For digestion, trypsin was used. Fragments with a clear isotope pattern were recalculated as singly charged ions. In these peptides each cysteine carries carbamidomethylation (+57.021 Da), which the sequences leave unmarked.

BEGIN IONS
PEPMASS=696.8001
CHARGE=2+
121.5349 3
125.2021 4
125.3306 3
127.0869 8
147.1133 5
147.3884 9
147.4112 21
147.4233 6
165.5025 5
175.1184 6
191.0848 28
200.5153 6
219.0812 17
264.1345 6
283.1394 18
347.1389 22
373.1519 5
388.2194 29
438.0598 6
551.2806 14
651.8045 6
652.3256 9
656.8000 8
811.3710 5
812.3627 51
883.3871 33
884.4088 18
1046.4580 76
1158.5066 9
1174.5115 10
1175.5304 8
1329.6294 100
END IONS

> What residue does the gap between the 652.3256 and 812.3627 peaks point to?
The step is 160.0371; cysteine (C) with carbamidomethylation has residue mass 160.0306 and matches it.

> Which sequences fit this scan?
{"M[+15.9949]AQYACTYGPSK": "99%"}

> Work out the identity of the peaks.
1046.4580 is y9, 812.3627 is y7, 883.3871 is y8, 388.2194 is y4, 191.0848 is a2, 347.1389 is b3, 283.1394 is b3-CH4SO, 219.0812 is b2, 551.2806 is y5, 1174.5115 is y10, 652.3256 is y6, 147.1133 is y1

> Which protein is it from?
NADH dehydrogenase [ubiquinone] flavoprotein 1, mitochondrial (LOC113501038, A0A7E5WCD1, Trichoplusia ni), residues 462 to 473.

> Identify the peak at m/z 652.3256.
The peak at m/z 652.3256 is the ion y6, which here means the last 6 residues (TYGPSK), charge 1+.